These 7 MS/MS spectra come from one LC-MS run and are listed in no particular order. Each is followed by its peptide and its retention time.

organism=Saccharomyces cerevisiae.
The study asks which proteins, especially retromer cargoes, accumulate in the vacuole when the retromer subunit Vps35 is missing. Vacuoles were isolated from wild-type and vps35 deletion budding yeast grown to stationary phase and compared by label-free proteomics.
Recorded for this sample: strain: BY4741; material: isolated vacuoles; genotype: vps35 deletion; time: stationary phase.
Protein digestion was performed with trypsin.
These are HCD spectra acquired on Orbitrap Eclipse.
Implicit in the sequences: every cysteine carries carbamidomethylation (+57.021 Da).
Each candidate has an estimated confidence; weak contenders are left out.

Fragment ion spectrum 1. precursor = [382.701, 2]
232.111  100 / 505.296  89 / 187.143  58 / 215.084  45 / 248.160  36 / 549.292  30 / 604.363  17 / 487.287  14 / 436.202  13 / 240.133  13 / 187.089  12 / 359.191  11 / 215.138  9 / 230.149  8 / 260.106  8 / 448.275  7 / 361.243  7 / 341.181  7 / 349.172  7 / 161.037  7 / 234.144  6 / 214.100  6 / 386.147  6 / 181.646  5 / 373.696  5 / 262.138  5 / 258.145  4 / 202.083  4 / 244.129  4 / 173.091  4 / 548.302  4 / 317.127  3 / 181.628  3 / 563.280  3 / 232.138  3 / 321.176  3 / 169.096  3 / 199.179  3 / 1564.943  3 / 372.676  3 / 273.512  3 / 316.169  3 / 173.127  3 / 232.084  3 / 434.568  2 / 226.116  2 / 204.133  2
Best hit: CVGSLTK
Est. probability: 0.99
Labelled peaks:
m/z 187.143: internal-LT-CO
m/z 215.138: internal-LT
m/z 226.116: internal-VGS-H2O
m/z 230.149: y2-H2O
m/z 232.111: a2
m/z 240.133: internal-GSL-H2O
m/z 244.129: internal-VGS
m/z 248.160: y2
m/z 258.145: internal-GSL
m/z 260.106: b2
m/z 317.127: b3
m/z 359.191: internal-GSLT
m/z 361.243: y3
m/z 373.696: parent-H2O^2
m/z 386.147: b4-H2O
m/z 448.275: y4
m/z 487.287: y5-H2O
m/z 505.296: y5
m/z 604.363: y6
tR = 7.8 min

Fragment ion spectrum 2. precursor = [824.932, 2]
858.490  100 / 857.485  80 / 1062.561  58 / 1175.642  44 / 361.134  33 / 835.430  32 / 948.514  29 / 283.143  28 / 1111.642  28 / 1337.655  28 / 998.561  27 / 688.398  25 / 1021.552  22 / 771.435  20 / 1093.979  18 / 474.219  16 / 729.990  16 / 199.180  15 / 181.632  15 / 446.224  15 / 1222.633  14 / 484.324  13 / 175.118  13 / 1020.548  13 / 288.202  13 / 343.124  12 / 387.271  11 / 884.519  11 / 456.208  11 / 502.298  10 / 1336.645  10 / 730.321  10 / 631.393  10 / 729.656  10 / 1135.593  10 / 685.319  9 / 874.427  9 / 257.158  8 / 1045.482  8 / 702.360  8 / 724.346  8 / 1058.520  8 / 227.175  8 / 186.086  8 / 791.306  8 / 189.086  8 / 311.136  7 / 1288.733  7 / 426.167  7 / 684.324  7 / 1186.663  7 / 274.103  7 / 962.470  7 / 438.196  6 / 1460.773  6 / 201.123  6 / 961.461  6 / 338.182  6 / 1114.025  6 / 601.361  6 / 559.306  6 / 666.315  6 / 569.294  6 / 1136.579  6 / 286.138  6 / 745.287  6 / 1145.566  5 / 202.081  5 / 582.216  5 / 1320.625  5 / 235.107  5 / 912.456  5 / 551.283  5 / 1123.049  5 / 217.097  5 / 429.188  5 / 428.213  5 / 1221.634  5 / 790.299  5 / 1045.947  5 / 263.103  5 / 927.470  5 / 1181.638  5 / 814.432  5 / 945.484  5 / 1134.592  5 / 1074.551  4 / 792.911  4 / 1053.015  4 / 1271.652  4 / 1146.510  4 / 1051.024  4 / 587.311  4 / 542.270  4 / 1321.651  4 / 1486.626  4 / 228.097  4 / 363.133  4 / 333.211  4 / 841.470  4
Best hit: STGDILNLM[Oxidation]SVDVLR
Est. probability: 0.99
Labelled peaks:
m/z 175.118: y1
m/z 189.086: b2
m/z 228.097: b3-H2O
m/z 274.103: internal-TGD
m/z 286.138: internal-GDI
m/z 288.202: y2
m/z 343.124: b4-H2O
m/z 361.134: b4
m/z 387.271: y3
m/z 446.224: a5
m/z 456.208: b5-H2O
m/z 474.219: b5
m/z 502.298: y4
m/z 569.294: b6-H2O
m/z 601.361: y5
m/z 684.324: b7-NH3
m/z 688.398: y6
m/z 771.435: y7-CH4SO
m/z 814.432: b8
m/z 835.430: y7
m/z 884.519: y8-CH4SO
m/z 948.514: y8
m/z 961.461: b9
m/z 962.470: b9 13C
m/z 998.561: y9-CH4SO
m/z 1062.561: y9
m/z 1111.642: y10-CH4SO
m/z 1175.642: y10
m/z 1288.733: y11
m/z 1460.773: y13
tR = 58.4 min

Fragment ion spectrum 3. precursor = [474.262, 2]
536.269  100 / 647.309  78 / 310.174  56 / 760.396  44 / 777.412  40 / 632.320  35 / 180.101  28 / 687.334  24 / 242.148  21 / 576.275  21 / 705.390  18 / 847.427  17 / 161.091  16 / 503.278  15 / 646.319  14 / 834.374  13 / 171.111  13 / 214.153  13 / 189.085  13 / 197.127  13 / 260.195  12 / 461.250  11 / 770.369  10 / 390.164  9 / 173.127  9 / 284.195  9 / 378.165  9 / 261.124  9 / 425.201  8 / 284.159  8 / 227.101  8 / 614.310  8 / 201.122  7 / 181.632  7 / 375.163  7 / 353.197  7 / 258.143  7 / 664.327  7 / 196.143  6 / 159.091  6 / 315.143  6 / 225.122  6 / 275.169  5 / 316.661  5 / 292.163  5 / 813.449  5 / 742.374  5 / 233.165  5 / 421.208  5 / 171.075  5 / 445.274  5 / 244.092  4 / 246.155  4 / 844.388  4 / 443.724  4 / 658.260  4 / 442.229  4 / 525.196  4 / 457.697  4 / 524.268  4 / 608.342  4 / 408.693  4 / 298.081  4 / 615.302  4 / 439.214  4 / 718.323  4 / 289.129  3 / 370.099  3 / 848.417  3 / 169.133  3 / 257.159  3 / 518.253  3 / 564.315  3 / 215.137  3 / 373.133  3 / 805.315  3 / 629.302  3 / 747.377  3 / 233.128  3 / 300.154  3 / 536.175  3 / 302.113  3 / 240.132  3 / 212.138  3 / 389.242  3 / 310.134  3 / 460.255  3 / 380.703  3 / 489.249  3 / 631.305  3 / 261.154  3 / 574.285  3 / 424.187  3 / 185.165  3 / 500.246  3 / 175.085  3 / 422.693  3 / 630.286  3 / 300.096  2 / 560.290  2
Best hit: GILQPEYK
Est. probability: 0.99
Labelled peaks:
m/z 171.111: b2
m/z 284.195: b3
m/z 292.163: y2-H2O
m/z 310.174: y2
m/z 390.164: internal-PEY
m/z 421.208: y3-H2O
m/z 439.214: y3
m/z 518.253: y4-H2O
m/z 536.269: y4
m/z 646.319: y5-H2O
m/z 664.327: y5
m/z 777.412: y6
tR = 24.0 min

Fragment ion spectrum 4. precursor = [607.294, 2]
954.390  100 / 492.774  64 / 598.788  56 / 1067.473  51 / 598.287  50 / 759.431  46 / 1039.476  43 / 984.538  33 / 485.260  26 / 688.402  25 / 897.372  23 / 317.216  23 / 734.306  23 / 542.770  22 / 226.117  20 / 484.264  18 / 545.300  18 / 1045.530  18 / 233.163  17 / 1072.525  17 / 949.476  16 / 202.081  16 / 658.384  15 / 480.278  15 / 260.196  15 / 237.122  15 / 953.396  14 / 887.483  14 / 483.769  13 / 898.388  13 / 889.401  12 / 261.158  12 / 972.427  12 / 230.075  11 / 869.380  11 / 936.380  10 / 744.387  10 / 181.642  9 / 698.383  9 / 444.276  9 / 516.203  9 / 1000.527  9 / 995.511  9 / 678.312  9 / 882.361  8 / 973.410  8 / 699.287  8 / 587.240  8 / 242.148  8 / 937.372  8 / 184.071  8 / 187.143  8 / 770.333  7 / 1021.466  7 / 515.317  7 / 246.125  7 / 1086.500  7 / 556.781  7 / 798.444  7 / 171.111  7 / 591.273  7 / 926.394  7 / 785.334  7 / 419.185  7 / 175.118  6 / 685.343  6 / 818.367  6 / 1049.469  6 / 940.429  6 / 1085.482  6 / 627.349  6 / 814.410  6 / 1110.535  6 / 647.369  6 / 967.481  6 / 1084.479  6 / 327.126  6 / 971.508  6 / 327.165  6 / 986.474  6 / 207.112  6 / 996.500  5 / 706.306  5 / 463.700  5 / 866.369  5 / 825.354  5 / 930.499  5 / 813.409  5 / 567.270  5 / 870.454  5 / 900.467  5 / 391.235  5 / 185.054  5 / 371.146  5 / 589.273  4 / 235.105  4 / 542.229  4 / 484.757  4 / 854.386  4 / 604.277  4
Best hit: EDRDAFYGLK
Est. probability: 0.99
Labelled peaks:
m/z 260.196: y2
m/z 317.216: y3
m/z 480.278: y4
m/z 485.260: y8^2
m/z 516.203: b4
m/z 542.770: y9^2
m/z 587.240: b5
m/z 598.287: parent-H2O^2
m/z 598.788: parent-H2O^2 13C
m/z 627.349: y5
m/z 698.383: y6
m/z 734.306: b6
m/z 813.409: y7
m/z 897.372: b7
m/z 926.394: a8
m/z 936.380: b8-H2O
m/z 937.372: b8-NH3
m/z 954.390: b8
m/z 1039.476: a9
m/z 1049.469: b9-H2O
m/z 1067.473: b9
tR = 24.5 min

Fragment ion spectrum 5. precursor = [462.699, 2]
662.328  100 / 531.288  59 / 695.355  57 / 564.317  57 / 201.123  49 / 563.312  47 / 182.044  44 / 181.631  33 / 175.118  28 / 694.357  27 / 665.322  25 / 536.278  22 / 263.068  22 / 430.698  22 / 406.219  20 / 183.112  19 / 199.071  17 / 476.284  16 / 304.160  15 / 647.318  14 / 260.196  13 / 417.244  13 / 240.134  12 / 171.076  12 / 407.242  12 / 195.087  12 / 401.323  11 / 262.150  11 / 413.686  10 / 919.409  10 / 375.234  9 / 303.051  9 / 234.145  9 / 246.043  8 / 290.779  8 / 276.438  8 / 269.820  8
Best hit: DM[Oxidation]MNLER
Est. probability: 0.99
Labelled peaks:
m/z 175.118: y1
m/z 199.071: b2-CH4SO
m/z 263.068: b2
m/z 304.160: y2
m/z 417.244: y3
m/z 430.698: parent-CH4SO^2
m/z 531.288: y4
m/z 662.328: y5
tR = 15.5 min

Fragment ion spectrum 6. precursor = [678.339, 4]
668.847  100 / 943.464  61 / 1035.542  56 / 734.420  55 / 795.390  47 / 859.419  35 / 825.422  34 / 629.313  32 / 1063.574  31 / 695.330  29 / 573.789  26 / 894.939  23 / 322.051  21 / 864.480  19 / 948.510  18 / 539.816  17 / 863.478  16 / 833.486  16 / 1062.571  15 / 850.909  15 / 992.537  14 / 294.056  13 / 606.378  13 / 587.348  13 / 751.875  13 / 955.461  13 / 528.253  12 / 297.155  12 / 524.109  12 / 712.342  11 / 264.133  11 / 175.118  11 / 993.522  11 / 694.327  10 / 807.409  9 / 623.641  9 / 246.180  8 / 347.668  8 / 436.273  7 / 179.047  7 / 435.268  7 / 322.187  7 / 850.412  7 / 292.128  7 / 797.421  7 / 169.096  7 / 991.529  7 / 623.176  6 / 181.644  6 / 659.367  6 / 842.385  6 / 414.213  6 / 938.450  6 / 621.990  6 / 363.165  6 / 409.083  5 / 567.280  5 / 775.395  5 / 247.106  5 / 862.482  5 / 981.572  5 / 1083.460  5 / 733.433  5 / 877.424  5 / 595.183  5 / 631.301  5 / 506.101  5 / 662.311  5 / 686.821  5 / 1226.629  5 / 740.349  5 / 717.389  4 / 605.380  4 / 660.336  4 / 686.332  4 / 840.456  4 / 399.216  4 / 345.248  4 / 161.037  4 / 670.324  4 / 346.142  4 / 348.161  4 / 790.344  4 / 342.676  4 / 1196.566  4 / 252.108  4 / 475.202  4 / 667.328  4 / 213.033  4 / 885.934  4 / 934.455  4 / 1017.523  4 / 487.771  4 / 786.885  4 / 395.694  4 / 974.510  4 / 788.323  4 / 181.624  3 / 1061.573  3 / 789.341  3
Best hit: LYHNPSLPAQSIQDTRDDELLER
Est. probability: 0.99
Labelled peaks:
m/z 175.118: y1
m/z 297.155: internal-PAQ
m/z 347.668: b6-H2O^2
m/z 348.161: b6-NH3^2
m/z 414.213: b3
m/z 528.253: b4
m/z 573.789: y9^2
m/z 629.313: y16^3
m/z 631.301: y10^2
m/z 659.367: y5
m/z 686.332: y11-H2O^2
m/z 686.821: y11-NH3^2
m/z 694.327: b6-H2O
m/z 695.330: y11^2
m/z 712.342: b6
m/z 751.875: y12^2
m/z 786.885: y13-NH3^2
m/z 795.390: y13^2
m/z 807.409: b7-H2O
m/z 825.422: b7
m/z 850.412: y14-H2O^2
m/z 850.909: y14-NH3^2
m/z 859.419: y14^2
m/z 885.934: y15-H2O^2
m/z 894.939: y15^2
m/z 934.455: y16-H2O^2
m/z 943.464: y16^2
m/z 993.522: b9
tR = 38.0 min

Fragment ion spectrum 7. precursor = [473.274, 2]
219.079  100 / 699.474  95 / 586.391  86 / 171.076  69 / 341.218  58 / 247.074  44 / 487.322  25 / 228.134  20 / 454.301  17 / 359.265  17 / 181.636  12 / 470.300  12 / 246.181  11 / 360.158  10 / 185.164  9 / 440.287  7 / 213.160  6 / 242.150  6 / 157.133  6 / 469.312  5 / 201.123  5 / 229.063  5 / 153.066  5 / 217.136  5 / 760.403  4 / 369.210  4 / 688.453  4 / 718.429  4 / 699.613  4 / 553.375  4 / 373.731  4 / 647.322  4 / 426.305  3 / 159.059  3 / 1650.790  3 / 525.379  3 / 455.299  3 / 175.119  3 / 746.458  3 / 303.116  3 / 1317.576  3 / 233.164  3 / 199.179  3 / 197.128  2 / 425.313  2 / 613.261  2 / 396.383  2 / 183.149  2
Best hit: DMIVQLVK
Est. probability: 0.99
Labelled peaks:
m/z 185.164: internal-IV-CO
m/z 213.160: internal-IV
m/z 219.079: a2
m/z 228.134: internal-VQ
m/z 229.063: b2-H2O
m/z 242.150: internal-QL
m/z 246.181: y2
m/z 247.074: b2
m/z 341.218: internal-IVQ
m/z 359.265: y3
m/z 360.158: b3
m/z 440.287: internal-VQLV
m/z 454.301: internal-IVQL
m/z 469.312: y4-H2O
m/z 470.300: y4-NH3
m/z 487.322: y4
m/z 586.391: y5
m/z 699.474: y6
tR = 42.4 min